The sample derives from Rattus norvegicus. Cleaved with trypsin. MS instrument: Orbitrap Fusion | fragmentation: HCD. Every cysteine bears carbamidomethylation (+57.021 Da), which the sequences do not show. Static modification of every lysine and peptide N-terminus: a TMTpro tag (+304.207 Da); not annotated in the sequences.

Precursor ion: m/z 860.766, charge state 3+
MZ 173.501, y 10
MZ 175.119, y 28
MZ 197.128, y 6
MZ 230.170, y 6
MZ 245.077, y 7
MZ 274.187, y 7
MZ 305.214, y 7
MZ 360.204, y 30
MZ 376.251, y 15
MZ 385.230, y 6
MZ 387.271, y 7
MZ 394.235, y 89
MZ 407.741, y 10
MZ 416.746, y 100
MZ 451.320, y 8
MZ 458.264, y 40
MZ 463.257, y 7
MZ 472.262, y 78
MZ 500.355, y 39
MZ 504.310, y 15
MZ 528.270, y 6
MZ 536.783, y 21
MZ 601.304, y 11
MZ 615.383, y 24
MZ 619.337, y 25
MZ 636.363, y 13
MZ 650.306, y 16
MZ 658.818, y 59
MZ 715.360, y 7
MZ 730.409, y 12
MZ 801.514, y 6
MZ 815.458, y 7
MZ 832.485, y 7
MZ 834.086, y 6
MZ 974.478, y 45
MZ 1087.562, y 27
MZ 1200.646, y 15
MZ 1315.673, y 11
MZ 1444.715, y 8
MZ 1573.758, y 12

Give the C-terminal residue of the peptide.
R (arginine).

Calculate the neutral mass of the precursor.
Evaluating 3 × (m/z − 1.00728) gives 2579.276 Da.

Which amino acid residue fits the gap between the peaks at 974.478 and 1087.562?
The observed gap, 113.084, agrees with the residue mass of leucine or isoleucine (L/I), 113.084.

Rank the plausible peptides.
AQDM(+15.99)LQEEDLIDEDDILVR
Posterior probability: 90%

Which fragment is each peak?
175.119: y1, 274.187: y2, 387.271: y3, 500.355: y4, 615.383: y5, 730.409: y6, 974.478: y8, 1087.562: y9, 1200.646: y10, 1315.673: y11, 1444.715: y12, 1573.758: y13, 376.251: b1, 504.310: b2, 619.337: b3, 815.458: b5-64, 305.214: tag ion

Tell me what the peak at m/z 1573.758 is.
The identity of the m/z 1573.758 peak is y13: the last 13 residues (EEDLIDEDDILVR), charge 1+.

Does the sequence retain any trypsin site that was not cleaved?
No.